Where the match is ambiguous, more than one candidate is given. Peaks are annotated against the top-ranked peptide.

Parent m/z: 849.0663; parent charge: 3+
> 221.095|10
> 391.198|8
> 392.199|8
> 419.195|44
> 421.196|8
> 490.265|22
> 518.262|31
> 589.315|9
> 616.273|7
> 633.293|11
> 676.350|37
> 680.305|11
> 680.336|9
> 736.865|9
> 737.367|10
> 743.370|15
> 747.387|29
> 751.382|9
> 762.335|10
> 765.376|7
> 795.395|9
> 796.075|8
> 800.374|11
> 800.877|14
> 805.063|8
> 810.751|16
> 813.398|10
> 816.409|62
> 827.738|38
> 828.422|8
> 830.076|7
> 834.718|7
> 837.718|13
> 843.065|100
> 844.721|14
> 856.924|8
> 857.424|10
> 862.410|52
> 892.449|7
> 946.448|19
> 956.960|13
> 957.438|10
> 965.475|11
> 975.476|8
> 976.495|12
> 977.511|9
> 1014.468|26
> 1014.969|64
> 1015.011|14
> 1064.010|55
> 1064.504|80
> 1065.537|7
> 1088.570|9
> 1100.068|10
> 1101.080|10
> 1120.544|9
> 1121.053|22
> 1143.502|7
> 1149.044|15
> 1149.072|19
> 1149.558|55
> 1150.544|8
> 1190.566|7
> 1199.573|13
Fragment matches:
589.32: y5
676.35: y6
747.39: y7
862.41: y8
1088.57: y10
800.37: y14^2
856.92: y15^2
892.45: y16^2
956.96: y17^2
1014.47: y18^2
1064.01: y19^2
1120.54: y20^2
1149.07: y21^2
1199.57: y22^2
419.20: b4
518.26: b5
633.29: b6
762.34: b7
946.45: b9
1143.50: b21^2
751.38: y14-H3PO4^2
965.48: y18-H3PO4^2
1015.01: y19-H3PO4^2
1100.07: y21-H3PO4^2
1190.57: y22-H2O^2
680.34: b13-H3PO4^2
736.87: b14-H3PO4^2
221.10: a2
391.20: a4
490.27: a5
816.41: parent-H3PO4^3
827.74: parent-CH4SO^3
843.07: parent-H2O^3
737.37: b14-H3PO4^2+i
800.88: y14^2+i
857.42: y15^2+i
1064.50: y19^2+i
1121.05: y20^2+i
Ranked matches:
1) M[Oxidation]TGLVDEAIDTKS[Phospho]LLDASEEAIK (75%)
2) M[Oxidation]TGLVDEAIDT[Phospho]KSLLDASEEAIK (20%)
Protein match: Vinculin (VCL, P18206) | Residues: 709-731 | Organism: Homo sapiens

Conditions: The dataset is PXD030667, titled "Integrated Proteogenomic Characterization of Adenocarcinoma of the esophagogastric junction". Material from Homo sapiens was analysed. The digest was prepared with trypsin. MS used: autoflex.